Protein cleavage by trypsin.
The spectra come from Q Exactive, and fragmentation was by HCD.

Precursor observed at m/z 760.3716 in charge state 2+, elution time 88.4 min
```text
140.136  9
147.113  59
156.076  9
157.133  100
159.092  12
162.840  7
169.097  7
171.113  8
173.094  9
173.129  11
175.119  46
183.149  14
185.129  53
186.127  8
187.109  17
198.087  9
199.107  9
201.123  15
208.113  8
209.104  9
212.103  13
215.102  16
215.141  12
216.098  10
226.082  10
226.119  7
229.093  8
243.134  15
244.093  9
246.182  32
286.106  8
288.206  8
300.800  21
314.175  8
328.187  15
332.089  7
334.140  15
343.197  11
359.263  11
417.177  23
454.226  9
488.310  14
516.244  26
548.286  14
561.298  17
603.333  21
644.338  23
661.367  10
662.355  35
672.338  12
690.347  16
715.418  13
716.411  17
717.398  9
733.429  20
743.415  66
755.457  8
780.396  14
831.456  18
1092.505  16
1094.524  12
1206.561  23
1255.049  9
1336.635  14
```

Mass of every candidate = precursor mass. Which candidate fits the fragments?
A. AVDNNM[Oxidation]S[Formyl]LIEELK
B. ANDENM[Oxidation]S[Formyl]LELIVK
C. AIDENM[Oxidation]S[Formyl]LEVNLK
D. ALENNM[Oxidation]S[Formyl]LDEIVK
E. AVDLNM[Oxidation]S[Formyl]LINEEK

D, ALENNM[Oxidation]S[Formyl]LDEIVK. Count of matched b and y ions: 2 for A, 3 for B, 2 for C, 11 for D and 2 for E.

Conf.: very likely, 90%
Peak annotations:
| m/z | ion |
|---|---|
| 147.113 | y_1+ |
| 157.133 | a_2+ |
| 185.129 | b_2+ |
| 246.182 | y_2+ |
| 314.175 | b_3+ |
| 359.263 | y_3+ |
| 488.310 | y_4+ |
| 603.333 | y_5+ |
| 716.411 | y_6+ |
| 831.456 | y_7+ |
| 1092.505 | y_9+ |
| 1206.561 | y_10+ |